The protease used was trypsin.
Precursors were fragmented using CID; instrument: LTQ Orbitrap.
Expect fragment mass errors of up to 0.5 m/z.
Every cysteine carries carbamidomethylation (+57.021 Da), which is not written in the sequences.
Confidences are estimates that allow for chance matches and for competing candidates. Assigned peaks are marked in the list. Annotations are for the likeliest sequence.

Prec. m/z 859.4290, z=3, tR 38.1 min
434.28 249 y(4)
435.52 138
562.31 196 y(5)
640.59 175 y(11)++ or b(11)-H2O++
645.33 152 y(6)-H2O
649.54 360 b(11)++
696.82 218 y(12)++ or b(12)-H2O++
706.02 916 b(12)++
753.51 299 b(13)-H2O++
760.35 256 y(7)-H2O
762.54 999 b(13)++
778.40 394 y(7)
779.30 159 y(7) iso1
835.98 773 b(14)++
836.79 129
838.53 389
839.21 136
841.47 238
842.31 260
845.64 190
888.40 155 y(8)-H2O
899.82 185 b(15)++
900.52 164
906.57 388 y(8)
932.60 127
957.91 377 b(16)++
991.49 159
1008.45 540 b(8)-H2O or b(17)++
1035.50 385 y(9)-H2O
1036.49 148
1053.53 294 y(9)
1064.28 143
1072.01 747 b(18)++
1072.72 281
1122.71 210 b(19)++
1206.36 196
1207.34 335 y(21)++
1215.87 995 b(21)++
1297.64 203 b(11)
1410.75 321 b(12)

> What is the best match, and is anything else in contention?
1. YVFM[+15.9949]PDKESALLIFQDTQTGEK 99%

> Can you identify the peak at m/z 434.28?
m/z 434.28 is y(4): the last 4 residues (TGEK), charge 1+.

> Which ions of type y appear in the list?
y4, y5, y7, y8, y9 and y21.

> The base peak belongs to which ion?
The peak at m/z 762.54 belongs to b(13)++, i.e. the first 13 residues (YVFMPDKESALLI), charge 2+.